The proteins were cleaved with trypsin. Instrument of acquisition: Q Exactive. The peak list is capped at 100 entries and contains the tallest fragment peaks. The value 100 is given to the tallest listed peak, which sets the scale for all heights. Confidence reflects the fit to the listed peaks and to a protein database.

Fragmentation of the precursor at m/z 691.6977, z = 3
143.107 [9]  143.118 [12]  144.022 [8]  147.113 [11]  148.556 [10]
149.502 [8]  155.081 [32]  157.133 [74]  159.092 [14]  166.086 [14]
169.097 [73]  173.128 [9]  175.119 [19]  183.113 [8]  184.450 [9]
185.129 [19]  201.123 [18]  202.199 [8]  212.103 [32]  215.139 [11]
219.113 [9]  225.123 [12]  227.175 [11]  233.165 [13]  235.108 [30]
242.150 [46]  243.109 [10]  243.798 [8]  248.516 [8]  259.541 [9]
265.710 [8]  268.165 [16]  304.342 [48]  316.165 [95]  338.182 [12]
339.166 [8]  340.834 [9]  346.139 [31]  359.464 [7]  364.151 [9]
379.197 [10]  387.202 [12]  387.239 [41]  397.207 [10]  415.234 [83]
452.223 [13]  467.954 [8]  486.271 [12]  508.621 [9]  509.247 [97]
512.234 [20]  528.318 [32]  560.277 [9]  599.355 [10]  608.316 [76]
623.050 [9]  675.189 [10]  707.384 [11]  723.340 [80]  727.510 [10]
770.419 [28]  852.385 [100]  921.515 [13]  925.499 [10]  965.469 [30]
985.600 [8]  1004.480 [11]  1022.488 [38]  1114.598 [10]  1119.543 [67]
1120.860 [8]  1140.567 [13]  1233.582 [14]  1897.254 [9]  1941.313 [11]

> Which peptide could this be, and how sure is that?
ALPAFVIQNPGLEDVGNYR 99%

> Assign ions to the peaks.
[(175.119, "y1"), (338.182, "y2"), (452.223, "y3"), (509.247, "y4"), (608.316, "y5"), (723.340, "y6"), (852.385, "y7"), (965.469, "y8"), (1022.488, "y9"), (1119.543, "y10"), (560.277, "y10^2"), (1233.582, "y11"), (185.129, "b2"), (599.355, "b6"), (1004.480, "y9-H2O"), (157.133, "a2"), (268.165, "PGL internal"), (316.165, "PAF internal"), (397.207, "PGLE internal"), (415.234, "PAFV internal"), (512.234, "PGLED internal"), (528.318, "PAFVI internal")]

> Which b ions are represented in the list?
b2 and b6.

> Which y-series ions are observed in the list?
y1, y2, y3, y4, y5, y6, y7, y8, y9, y10 and y11.

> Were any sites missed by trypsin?
Zero missed sites.

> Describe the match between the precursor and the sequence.
Calculation gives m/z 691.6970, hence an error of +1.1 ppm.